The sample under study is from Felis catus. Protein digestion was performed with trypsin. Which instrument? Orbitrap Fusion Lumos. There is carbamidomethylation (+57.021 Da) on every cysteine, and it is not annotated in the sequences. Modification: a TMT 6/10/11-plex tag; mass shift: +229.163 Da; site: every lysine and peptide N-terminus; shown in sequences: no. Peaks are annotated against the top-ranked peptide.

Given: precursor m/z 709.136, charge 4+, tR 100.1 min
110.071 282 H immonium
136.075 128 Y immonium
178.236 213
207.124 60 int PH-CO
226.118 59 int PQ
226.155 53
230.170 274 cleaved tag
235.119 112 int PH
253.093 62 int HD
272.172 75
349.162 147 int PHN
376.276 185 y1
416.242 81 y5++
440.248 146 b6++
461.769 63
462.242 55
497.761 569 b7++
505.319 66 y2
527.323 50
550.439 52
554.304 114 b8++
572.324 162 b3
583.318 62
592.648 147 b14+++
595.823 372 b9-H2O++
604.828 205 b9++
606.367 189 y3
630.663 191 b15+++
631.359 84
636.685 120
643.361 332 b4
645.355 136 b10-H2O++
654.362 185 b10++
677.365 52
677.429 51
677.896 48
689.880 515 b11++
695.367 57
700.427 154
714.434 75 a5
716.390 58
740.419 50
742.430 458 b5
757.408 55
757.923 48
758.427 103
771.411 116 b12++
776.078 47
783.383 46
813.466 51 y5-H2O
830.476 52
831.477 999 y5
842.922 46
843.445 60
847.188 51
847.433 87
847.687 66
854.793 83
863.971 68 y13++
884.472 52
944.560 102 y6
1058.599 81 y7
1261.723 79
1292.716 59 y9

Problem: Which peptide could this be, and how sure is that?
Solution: NLDAVHDITVAYPHNIPQTEK
How sure: firm, 99%

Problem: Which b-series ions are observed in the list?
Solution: b3, b4, b5, b6, b7, b8, b9, b10, b11, b12, b14 and b15.

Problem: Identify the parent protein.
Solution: Lysocardiolipin acyltransferase 1 (LCLAT1, A0ABI7XCF3), residues 252 to 272.

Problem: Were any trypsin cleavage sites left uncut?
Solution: No, none.